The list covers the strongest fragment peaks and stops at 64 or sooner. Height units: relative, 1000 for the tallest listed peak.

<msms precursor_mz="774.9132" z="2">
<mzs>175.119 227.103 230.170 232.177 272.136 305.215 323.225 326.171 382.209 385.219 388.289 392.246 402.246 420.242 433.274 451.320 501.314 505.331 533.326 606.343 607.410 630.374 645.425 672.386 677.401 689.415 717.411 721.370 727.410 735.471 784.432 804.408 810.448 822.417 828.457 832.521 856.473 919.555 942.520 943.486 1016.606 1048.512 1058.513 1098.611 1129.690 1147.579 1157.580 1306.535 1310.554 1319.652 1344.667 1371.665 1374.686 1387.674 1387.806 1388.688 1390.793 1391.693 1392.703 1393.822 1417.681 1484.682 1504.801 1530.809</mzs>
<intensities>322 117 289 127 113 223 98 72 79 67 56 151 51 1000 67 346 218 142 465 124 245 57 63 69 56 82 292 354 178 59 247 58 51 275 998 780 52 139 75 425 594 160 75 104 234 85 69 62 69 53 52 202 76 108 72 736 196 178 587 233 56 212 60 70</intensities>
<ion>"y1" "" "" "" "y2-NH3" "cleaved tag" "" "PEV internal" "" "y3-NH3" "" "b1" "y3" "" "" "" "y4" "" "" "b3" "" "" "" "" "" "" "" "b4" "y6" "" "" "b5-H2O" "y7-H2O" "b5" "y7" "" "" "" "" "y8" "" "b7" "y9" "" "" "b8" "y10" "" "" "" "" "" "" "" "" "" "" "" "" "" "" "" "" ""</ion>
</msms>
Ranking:
* (tmtpro)-SVDDTPEVLNR	very high, 99%
Mods: a TMTpro tag on the N-terminus | Bonds covered: 8 of 10 | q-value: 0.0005 | Protein: Phosphatidate cytidylyltransferase 2 (Cds2, Q99L43) | Position in protein: 46-56 | Protein's organism: Mus musculus | Observed mass: 1547.812 Da | Peptide ends: one end was not made by the enzyme | Residues whose order the peaks leave open: P6-E7, L9-N10

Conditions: This sample is of Mus musculus origin. Digestion protease: trypsin. The mass spectrometer used for acquisition was Orbitrap Fusion Lumos.